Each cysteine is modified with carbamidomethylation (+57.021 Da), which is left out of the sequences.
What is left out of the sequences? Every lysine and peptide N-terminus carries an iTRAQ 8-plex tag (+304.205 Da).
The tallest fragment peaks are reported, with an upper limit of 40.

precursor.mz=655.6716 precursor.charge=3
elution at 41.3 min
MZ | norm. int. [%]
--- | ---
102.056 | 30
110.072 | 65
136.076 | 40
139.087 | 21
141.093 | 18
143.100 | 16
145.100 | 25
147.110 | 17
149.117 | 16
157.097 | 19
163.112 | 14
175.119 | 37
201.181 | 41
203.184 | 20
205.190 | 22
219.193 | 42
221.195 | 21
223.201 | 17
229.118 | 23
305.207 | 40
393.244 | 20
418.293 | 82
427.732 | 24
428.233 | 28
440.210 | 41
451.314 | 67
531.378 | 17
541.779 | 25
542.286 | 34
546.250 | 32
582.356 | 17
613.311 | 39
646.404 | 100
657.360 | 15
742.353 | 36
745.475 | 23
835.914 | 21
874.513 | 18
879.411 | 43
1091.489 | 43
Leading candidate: IIDVEPDHEYQFR
Match confidence: 99%
Modified residues: only the fixed ones
Formula: C82[13C]7H133N22[15N]O27
Calculated monoisotopic mass: 1963.9946 Da
Error: -0.9 ppm
Intensity explained: 53%
Order not fixed by the main ion series: P6-D7, Y10-F12
Peak labels: 175.12 y1, 613.31 y4, 742.35 y5, 879.41 y6, 440.21 y6^2, 1091.49 y8, 546.25 y8^2, 418.29 b1, 531.38 b2, 646.40 b3, 745.48 b4, 874.51 b5, 229.12 ID internal, 102.06 Imm-E, 110.07 Imm-H, 136.08 Imm-Y

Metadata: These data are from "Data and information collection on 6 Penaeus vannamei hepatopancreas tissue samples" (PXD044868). organism=Penaeus vannamei. Sample details: material: hepatopancreas; treatment: white spot syndrome virus infection; time: 12 h post infection. The protease used was trypsin. Measurements were performed with Q Exactive HF as the instrument.